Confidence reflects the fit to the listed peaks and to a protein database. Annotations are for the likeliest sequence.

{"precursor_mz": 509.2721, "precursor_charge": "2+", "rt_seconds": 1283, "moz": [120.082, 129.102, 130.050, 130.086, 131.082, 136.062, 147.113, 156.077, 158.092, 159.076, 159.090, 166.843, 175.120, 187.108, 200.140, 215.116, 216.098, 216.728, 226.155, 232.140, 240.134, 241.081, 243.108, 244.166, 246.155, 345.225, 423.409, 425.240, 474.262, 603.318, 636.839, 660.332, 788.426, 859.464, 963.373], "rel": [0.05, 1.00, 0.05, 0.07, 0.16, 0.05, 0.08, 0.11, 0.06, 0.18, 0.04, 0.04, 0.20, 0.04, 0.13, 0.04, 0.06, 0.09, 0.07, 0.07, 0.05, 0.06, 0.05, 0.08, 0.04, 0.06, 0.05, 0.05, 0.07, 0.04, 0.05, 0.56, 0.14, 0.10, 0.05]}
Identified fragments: 175.120 -> y(1) +R, 232.140 -> y(2) +G, 345.225 -> y(3) +I, 474.262 -> y(4) +E, 603.318 -> y(5) +E, 660.332 -> y(6) +G, 788.426 -> y(7) +K, 859.464 -> y(8) +A, 159.076 -> b(2) +SA, 158.092 -> y(1)-NH3, 215.116 -> y(2)-NH3, 131.082 -> a(2), 200.140 -> int(AK)
Candidate sequences: {"SAAKGEEIGR": "near certain, 99%"}
Modifications: none
Molecular formula: C41H72N14O16
Calculated monoisotopic mass: 1016.5251 Da
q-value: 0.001
Neutral mass: 1016.530 Da

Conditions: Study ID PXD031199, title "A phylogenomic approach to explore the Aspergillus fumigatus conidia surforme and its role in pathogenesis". The sample: material: conidial surface peptides (trypsin shaving); medium: potato dextrose agar. Protein cleavage by trypsin. Spectra were acquired on Q Exactive HF.